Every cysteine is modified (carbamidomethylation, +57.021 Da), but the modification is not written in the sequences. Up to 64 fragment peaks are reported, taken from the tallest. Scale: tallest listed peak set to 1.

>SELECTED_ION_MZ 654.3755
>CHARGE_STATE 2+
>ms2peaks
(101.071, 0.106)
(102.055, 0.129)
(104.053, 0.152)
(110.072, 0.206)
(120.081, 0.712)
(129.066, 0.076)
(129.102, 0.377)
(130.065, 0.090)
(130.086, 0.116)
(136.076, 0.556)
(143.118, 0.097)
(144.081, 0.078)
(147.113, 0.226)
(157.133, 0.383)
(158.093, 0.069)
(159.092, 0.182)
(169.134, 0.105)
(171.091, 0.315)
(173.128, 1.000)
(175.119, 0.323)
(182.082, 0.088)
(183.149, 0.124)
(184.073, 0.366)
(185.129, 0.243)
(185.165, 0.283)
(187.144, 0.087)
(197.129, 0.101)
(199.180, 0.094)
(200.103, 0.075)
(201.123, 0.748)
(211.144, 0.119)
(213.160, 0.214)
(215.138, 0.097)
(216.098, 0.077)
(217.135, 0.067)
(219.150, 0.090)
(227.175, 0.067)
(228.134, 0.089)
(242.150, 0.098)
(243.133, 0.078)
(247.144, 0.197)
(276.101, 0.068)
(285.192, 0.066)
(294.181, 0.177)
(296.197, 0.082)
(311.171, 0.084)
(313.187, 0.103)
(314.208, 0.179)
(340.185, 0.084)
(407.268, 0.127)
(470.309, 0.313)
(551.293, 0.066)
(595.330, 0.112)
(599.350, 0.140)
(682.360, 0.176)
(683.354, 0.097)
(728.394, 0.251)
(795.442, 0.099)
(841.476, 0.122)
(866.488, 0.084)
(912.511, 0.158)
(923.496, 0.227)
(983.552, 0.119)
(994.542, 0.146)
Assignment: SILAGALSGMLFK
Est. probability: 99%
Formula: C60H102N14O16S
Mass error: +3.5 ppm
Matched intensity: 43%
From protein: Mitochondrial import inner membrane translocase subunit tim23 (tim23, U9W395)
Taxon: Neurospora crassa
Precursor neutral mass: 1306.736 Da
Cleavage: one end was not made by the enzyme
Order not shown by the fragments: S1-I2, G9-M10
Assignments: {"147.11": "y1+", "294.18": "y2+", "407.27": "y3+", "595.33": "y5+", "682.36": "y6+", "795.44": "y7+", "866.49": "y8+", "923.50": "y9+", "994.54": "y10+", "201.12": "b2+", "314.21": "b3+", "129.10": "y1-H2O+", "130.09": "y1-NH3+", "296.20": "b3-H2O+", "173.13": "a2+", "200.10": "int AGA", "242.15": "int LAG", "276.10": "int SGM", "313.19": "int LAGA", "104.05": "imm. M", "120.08": "imm. F"}

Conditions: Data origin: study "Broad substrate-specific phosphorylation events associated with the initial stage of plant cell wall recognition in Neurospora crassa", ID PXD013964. The biological source of the sample is Neurospora crassa. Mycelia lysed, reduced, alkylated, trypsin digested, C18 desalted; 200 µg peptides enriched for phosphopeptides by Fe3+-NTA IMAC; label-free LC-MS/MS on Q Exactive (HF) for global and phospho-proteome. The sample: strain: FGSC 2489; genotype: wild type; medium: Vogel's salts, pre-grown on 2% sucrose; treatment: glucomannodextrins; dose: 2 mM; time: 2 minute. Proteolytic enzyme: trypsin.